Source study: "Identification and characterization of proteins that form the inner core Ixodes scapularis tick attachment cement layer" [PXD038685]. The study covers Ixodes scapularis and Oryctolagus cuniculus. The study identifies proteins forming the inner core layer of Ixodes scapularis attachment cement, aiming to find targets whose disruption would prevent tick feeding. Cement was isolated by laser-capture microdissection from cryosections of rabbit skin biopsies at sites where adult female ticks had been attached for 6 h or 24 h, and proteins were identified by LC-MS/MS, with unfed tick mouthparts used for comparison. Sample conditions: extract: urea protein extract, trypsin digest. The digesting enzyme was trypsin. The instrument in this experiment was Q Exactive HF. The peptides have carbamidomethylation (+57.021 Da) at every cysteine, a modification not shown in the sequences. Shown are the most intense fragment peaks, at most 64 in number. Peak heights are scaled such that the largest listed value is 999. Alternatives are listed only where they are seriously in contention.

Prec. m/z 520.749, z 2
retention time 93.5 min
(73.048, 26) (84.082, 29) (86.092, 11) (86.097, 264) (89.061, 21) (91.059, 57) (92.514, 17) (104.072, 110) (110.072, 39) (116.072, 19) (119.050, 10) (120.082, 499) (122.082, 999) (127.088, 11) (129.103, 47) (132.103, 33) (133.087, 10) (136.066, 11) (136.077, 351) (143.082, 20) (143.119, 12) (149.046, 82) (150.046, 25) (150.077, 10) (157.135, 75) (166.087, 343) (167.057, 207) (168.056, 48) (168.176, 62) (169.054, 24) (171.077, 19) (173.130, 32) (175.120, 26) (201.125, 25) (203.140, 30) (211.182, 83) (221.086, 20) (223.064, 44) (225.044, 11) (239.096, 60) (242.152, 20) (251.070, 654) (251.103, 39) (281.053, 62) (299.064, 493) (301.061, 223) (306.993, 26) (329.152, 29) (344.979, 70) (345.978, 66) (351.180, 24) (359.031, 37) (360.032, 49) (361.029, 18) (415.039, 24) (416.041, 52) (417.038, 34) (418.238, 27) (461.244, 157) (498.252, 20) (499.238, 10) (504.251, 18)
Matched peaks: 166.087 is y1 +F, 329.152 is y2 +Y, 351.180 is b3 +VNH, 498.252 is b4 +F, 110.072 is immonium H, 120.082 is immonium F, 136.077 is immonium Y
Assignment: VNHFVDYF (25%)
Neutral mass: 1039.483 Da